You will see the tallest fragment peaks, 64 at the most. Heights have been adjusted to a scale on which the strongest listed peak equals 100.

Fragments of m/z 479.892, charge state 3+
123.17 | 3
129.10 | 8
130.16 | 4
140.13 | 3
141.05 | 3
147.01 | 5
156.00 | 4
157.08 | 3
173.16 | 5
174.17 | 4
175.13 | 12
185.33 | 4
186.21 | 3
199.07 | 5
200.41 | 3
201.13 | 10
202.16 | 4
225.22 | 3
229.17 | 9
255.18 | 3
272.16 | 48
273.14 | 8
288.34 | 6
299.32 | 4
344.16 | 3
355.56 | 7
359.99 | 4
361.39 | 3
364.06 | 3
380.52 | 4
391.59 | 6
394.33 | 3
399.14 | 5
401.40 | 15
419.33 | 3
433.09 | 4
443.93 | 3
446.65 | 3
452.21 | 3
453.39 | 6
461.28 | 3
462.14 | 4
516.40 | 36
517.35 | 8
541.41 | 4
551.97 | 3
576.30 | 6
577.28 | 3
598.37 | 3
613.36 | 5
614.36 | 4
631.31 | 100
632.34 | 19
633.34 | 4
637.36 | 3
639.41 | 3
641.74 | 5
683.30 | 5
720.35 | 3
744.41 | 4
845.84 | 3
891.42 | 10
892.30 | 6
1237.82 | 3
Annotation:
175.13,y1
288.34,y2
516.40,y4
631.31,y5
272.16,b5++
517.35,y4 isotope
Candidate: NLTDVS[+79.9663]PDLDIR
Confidence in the match: 0.70
Other possibilities: NSEKSGC[+57.0215]SAPFPR selected as M+1 (confidence 0.05); none of these (confidence 0.25)
Precursor neutral mass: 1436.654 Da

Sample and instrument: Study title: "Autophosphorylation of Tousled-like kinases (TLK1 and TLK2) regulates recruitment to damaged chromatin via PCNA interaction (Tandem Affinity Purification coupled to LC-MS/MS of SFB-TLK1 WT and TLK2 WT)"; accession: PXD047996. The sample was prepared from Homo sapiens. Experimental condition: strain: HEK293T; material: cell lysate, soluble fraction; genotype: overexpression of SFB-tagged TLK1 wild type; treatment: bait SFB-TLK1; time: 24 hours after transfection; medium: DMEM with 10% fetal bovine serum; extract: tandem affinity purification (streptavidin, S-protein). These spectra were measured on Orbitrap Fusion. The fragment scans are low resolution (about ±0.5 m/z).